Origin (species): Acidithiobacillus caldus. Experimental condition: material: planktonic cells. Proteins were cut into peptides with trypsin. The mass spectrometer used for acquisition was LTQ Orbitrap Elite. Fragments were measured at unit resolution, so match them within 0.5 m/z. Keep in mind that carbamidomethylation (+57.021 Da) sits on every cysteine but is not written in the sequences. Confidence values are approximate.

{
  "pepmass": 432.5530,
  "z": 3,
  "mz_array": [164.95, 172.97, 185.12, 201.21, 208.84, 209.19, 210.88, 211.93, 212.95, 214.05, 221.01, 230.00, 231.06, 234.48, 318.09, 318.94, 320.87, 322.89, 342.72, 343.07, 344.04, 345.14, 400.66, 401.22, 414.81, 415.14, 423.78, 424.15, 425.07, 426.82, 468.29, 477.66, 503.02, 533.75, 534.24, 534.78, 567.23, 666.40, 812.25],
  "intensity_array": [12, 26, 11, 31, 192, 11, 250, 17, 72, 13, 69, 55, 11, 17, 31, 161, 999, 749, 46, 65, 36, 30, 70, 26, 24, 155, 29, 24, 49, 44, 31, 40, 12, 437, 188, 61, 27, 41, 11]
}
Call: TQLSEPDRHGR
Match probability: 0.90
Competing matches: none
Monoisotopic mass: 1294.6378 Da; Error: -0.5 ppm; Bond coverage: 3 of 10; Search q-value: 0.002; Measured neutral mass: 1294.637 Da
Peak identities: 320.87 y5(2+); 533.75 y9(2+); 212.95 b2-17; 343.07 b3; 230.00 b2